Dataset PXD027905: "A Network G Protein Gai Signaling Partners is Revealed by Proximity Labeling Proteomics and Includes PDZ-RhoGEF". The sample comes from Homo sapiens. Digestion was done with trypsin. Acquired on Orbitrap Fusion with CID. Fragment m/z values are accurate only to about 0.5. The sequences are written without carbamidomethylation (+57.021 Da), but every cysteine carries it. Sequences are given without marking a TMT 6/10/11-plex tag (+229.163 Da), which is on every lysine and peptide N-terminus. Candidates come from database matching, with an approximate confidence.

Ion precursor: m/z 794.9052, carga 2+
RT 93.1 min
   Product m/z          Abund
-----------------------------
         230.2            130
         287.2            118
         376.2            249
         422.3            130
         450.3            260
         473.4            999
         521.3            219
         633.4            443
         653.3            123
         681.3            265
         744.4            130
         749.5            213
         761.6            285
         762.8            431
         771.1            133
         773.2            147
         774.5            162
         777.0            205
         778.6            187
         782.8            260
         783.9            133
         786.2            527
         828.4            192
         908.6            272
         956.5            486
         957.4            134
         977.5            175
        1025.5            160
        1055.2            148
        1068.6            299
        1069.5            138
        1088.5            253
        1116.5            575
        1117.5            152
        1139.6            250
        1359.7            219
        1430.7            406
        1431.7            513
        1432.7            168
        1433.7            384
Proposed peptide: GYACFQCPK
Assignment confidence: 99%
Runners-up: none
Mods: only the fixed ones
Formula: C65[13C]8H111N15[15N]2O18S2
Explained intensity: 60%
Bond coverage: 8 of 8
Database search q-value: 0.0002
Protein's organism: Homo sapiens
Order taken from the database: none
Ion assignments: 376.2 [y1], 473.4 [y2], 633.4 [y3], 761.6 [y4], 908.6 [y5], 1068.6 [y6], 1139.6 [y7], 287.2 [b1], 450.3 [b2], 521.3 [b3], 681.3 [b4], 828.4 [b5], 956.5 [b6], 1116.5 [b7], 744.4 [y4-NH3], 422.3 [a2], 1088.5 [a7], 786.2 [prec-H2O++], 957.4 [b6 isotope], 1069.5 [y6 isotope], 1117.5 [b7 isotope]